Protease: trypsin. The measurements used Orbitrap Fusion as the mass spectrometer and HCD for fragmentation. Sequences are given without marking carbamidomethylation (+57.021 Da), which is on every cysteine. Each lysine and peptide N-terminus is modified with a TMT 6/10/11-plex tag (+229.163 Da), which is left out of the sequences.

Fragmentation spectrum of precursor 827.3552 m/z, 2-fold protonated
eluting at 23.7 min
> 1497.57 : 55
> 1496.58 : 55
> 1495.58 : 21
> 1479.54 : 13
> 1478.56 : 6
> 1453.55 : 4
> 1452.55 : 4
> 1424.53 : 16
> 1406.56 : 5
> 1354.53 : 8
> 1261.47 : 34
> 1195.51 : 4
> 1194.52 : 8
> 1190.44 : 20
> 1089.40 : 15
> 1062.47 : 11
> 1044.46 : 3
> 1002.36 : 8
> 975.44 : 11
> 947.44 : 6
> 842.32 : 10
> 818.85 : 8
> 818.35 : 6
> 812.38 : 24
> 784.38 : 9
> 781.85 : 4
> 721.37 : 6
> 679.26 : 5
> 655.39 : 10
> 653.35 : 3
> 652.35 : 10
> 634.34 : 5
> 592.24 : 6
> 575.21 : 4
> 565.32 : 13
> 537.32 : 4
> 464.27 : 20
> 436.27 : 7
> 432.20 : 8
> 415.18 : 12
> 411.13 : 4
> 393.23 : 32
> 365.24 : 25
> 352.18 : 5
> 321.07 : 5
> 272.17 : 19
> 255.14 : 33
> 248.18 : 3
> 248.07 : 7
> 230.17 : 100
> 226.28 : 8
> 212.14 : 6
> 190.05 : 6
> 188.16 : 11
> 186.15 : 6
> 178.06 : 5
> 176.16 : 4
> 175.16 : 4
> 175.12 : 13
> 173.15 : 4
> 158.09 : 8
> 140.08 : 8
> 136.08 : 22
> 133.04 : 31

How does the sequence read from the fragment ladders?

The precursor sits at m/z 827.3552 with charge 2+, so the neutral mass is 1652.696 Da.

y ladder, starting at 19.018 for water plus a proton, read from the C-terminus:
y1 175.12: +156.10 = R
y2 272.17: +97.05 = P
y3 432.20: +160.03 = C(+57.02)
y4 592.24: +160.04 = C(+57.02)
y5 679.26: +87.02 = S
y6 842.32: +163.06 = Y
y7 1002.36: +160.04 = C(+57.02)
y8 1089.40: +87.04 = S
y9 1190.44: +101.04 = T
y10 1261.47: +71.03 = A
Taking the last y ion from MH+ leaves 392.23 = Y with the terminal +229.16

b ladder, read from the N-terminal end, beginning with a proton (1.007):
b1 393.23: +392.22 = Y with the terminal +229.16
b2 464.27: +71.04 = A
b3 565.32: +101.05 = T
b4 652.35: +87.03 = S
b5 812.38: +160.03 = C(+57.02)
b6 975.44: +163.06 = Y
b7 1062.47: +87.03 = S

YATSCYSCCPR, calculated mass 1652.695 Da, is the peptide that was matched.

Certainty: high, 99%
Peak assignments:
133.04  Imm-C(cam)
136.08  Imm-Y
158.09  y1-NH3
175.12  y1
230.17  cleaved tag
248.07  int. SC
255.14  y2-NH3
272.17  y2
321.07  int. CC
365.24  a1
393.23  b1
411.13  int. SCY
415.18  y3-NH3
432.20  y3
436.27  a2
464.27  b2
537.32  a3
565.32  b3
575.21  y4-NH3
592.24  y4
634.34  b4-H2O
652.35  b4
679.26  y5
784.38  a5
812.38  b5
818.35  p-H2O 2+
818.85  p-H2O 2+ M+1
842.32  y6
947.44  a6
975.44  b6
1002.36  y7
1044.46  b7-H2O
1062.47  b7
1089.40  y8
1190.44  y9
1261.47  y10